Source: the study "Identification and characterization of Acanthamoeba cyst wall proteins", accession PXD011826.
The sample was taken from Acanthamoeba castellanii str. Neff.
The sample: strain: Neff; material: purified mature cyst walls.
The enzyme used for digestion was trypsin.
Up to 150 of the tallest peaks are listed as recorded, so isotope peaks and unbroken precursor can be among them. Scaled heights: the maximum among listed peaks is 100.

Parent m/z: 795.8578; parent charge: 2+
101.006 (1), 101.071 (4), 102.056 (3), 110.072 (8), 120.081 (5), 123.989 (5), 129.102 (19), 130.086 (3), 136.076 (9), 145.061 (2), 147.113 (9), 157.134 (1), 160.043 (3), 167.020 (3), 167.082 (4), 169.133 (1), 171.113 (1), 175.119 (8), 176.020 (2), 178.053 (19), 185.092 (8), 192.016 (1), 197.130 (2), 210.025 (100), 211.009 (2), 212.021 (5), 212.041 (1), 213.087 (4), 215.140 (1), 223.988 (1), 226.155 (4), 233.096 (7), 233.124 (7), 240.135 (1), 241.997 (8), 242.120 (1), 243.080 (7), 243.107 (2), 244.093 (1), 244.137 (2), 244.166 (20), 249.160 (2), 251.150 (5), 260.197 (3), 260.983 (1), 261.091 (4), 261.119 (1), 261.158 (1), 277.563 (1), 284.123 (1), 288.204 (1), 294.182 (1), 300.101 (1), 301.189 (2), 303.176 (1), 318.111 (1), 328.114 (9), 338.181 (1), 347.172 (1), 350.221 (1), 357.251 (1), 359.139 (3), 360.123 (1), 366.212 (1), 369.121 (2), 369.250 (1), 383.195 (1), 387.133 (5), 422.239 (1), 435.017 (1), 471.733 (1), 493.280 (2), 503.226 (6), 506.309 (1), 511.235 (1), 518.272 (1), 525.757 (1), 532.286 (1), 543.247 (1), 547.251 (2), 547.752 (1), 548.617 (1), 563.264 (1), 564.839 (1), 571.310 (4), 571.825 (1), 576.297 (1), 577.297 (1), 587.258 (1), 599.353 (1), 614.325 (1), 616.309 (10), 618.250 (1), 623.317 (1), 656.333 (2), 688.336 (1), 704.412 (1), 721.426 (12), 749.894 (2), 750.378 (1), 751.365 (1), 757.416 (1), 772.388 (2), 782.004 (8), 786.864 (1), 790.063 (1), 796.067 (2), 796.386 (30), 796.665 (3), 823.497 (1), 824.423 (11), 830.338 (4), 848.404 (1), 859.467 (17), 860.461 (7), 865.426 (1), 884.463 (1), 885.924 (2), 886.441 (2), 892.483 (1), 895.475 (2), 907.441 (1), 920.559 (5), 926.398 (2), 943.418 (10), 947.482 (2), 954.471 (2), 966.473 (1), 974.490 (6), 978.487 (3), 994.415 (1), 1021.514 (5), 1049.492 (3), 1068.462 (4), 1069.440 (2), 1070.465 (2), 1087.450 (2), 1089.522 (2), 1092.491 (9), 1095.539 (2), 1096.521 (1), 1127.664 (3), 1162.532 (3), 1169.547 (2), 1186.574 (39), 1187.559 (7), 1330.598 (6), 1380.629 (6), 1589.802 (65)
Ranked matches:
1. EMGSPDDPYNQIPK	0.99
Modifications: none; Calculated monoisotopic mass: 1589.7032 Da; Precursor mass error: -1.3 ppm; Intensity explained: 27%; Backbone bonds with an ion: 10 of 13; From protein: START domain containing protein (ACA1_053400, L8H5Y9); Measured neutral mass: 1589.701 Da; Residues whose order the peaks leave open: E1-M2, P8-Y9, N10-Q11
Assignments: 101.071 -> immonium Q; 102.056 -> a1; 129.102 -> y1-18; 130.086 -> y1-17; 136.076 -> immonium Y; 147.113 -> y1; 226.155 -> y2-18; 233.096 -> a2; 243.080 -> b2-18; 244.166 -> y2; 261.091 -> b2; 300.101 -> b3-18; 318.111 -> b3; 328.114 -> PDD internal; 357.251 -> y3; 387.133 -> b4-18; 503.226 -> PYNQ internal; 599.353 -> y5; 616.309 -> PYNQI internal; 859.467 -> y7; 974.490 -> y8; 1089.522 -> y9; 1169.547 -> y10-17; 1186.574 -> y10